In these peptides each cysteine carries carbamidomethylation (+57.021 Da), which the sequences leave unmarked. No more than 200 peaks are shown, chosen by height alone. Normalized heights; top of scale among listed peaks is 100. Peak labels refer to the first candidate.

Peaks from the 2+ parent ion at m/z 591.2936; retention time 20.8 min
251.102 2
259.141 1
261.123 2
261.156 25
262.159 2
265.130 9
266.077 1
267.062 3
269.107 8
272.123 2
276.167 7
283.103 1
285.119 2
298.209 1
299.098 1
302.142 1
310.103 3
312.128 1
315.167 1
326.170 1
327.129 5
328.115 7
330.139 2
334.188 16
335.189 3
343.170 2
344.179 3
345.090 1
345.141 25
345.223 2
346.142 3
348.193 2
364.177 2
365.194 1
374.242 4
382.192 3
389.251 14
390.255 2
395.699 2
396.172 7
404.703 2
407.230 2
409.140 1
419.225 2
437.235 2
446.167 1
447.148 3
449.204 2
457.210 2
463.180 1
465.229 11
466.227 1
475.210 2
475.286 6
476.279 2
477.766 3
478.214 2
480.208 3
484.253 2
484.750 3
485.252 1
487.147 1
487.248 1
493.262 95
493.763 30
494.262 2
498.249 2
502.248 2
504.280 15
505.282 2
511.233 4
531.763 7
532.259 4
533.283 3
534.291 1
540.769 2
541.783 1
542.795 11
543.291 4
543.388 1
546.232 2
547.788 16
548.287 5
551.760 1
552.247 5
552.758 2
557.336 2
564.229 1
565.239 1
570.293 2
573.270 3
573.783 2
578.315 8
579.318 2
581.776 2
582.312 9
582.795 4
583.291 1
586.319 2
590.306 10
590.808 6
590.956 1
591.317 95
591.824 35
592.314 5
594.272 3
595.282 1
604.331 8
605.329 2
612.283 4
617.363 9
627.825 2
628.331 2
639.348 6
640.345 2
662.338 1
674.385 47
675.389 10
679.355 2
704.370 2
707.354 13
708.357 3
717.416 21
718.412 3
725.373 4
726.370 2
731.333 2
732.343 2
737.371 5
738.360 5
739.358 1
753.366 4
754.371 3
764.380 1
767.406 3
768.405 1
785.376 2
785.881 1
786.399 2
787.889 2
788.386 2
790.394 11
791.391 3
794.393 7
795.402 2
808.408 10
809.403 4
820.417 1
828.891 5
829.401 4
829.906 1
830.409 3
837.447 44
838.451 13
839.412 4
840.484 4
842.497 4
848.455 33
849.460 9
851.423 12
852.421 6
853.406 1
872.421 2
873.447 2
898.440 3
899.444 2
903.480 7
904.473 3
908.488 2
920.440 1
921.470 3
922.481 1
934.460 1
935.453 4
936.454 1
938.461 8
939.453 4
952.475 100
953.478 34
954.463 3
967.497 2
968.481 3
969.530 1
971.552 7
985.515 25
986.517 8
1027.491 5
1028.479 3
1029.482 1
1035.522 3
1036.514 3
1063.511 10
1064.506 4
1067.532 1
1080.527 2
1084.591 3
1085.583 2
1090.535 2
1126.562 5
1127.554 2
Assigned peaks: 276.167 = y2 +TR, 389.251 = y3 +I, 504.280 = y4 +D, 617.363 = y5 +L, 674.385 = y6 +G, 837.447 = y7 +Y, 419.225 = y7²⁺, 952.475 = y8 +D, 1080.527 = y9 +Q, 540.769 = y9²⁺, 345.141 = b3 +TQD, 259.141 = y2-NH3, 487.248 = y4-NH3, 820.417 = y7-NH3, 934.460 = y8-H2O, 935.453 = y8-NH3, 1063.511 = y9-NH3, 531.763 = y9-H2O²⁺, 327.129 = b3-H2O, 328.115 = b3-NH3, 449.204 = internal DYGL, 346.142 = b3 13C, 390.255 = y3 13C, 505.282 = y4 13C, 675.389 = y6 13C, 838.451 = y7 13C, 936.454 = y8-NH3 13C, 953.478 = y8 13C, 1064.506 = y9-NH3 13C
Top candidate: TQDYGLDITR
Certainty: very strong
Modifications: none
Monoisotopic mass: 1180.5724 Da
Explained intensity: 29%
Bonds covered: 8 of 9
Protein's organism: Myxococcus xanthus
Order taken from the database: T9-R10
Likely co-fragmented peptide: AGNSGGFGGMGLR, charge 2, m/z 590.78; its peaks: 330.139 = b4, 345.223 = y3, 590.306 = y6, 851.423 = y9

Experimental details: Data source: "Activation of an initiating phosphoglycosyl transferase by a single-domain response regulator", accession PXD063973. Source organism: Myxococcus xanthus DK 1622. Recorded for this sample: strain: DK1622 background; material: cells. Digestion of the proteins employed trypsin. Recorded with HCD fragmentation (instrument: Orbitrap Exploris 480).